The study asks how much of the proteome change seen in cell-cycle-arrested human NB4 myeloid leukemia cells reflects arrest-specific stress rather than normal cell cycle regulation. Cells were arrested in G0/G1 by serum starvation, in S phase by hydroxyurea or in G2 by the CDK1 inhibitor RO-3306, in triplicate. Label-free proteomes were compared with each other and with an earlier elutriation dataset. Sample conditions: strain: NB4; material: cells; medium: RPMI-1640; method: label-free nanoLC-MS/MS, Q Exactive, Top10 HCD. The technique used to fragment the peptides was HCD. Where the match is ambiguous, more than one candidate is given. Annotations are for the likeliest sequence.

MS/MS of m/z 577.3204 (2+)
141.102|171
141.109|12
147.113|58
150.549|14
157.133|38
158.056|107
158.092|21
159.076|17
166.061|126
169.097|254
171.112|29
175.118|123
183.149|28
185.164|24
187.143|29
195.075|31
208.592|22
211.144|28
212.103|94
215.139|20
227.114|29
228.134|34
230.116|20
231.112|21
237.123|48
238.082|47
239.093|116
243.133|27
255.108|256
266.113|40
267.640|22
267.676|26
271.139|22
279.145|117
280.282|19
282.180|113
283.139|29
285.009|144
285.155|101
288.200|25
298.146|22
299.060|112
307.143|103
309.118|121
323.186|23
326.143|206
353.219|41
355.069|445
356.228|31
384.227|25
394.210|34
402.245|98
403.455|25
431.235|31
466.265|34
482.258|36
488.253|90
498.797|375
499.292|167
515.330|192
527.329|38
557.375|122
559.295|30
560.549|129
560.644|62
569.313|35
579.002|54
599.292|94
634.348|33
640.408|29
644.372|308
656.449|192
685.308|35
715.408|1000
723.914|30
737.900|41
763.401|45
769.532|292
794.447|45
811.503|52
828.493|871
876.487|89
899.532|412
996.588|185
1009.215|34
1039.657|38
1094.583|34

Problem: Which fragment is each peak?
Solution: 175.12 -> y1 +R, 288.20 -> y2 +L, 402.25 -> y3 +N, 515.33 -> y4 +L, 644.37 -> y5 +E, 715.41 -> y6 +A, 828.49 -> y7 +L, 899.53 -> y8 +A, 996.59 -> y9 +P, 498.80 -> y9^2, 158.06 -> b1 +[Carbamyl]-N, 255.11 -> b2 +P, 326.14 -> b3 +A, 158.09 -> y1-NH3, 238.08 -> b2-NH3, 309.12 -> b3-NH3, 227.11 -> a2, 141.10 -> internal-PA-CO, 169.10 -> internal-PA, 215.14 -> internal-EL-CO, 228.13 -> internal-LN, 243.13 -> internal-EL, 282.18 -> internal-PAL, 353.22 -> internal-PALA, 482.26 -> internal-PALAE

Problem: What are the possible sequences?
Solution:
1. [Carbamyl]-NPALAELNLR [confident, 99%]